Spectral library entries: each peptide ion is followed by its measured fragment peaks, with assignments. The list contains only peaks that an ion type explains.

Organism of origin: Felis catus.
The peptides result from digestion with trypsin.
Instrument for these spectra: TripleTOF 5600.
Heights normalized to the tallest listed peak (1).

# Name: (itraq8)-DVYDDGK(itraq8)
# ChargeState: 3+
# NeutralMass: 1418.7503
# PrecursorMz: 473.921
136.076 <0.607> Y immonium;
305.212 <0.067> intact tag;
420.237 <1.000> b1;
491.313 <0.143> a2;
508.335 <0.279> y2;
519.306 <0.259> b2;
623.370 <0.076> y3;
721.361 <0.038> y4-NH3;
797.405 <0.110> b4
Assignment confidence: 90%

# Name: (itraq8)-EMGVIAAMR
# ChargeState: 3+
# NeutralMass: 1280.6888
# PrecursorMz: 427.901
104.054 <0.128> M immonium;
158.093 <0.166> y1-NH3;
175.119 <0.376> y1;
185.128 <0.162> int. IA;
203.086 <0.073> int. AM;
289.134 <0.256> y2-NH3;
305.209 <0.209> intact tag;
306.162 <0.102> y2;
360.174 <0.128> y3-NH3;
377.197 <0.200> y3;
431.210 <0.076> y4-NH3;
434.253 <1.000> b1;
448.230 <0.601> y4;
537.302 <0.081> a2;
561.314 <0.456> y5;
565.291 <0.183> b2;
622.310 <0.631> b3;
717.405 <0.114> y7;
721.382 <0.140> b4
Assignment confidence: 99%

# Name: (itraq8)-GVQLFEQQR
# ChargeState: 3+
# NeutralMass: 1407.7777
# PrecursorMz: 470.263
101.070 <0.073> Q immonium;
158.093 <0.094> y1-NH3;
175.120 <0.277> y1;
286.149 <0.088> y2-NH3;
362.229 <1.000> b1;
431.236 <0.143> y3;
433.302 <0.301> a2;
461.295 <0.350> b2;
560.270 <0.201> y4;
561.364 <0.069> a3;
589.360 <0.225> b3;
707.349 <0.329> y5;
820.434 <0.101> y6
Assignment confidence: 99%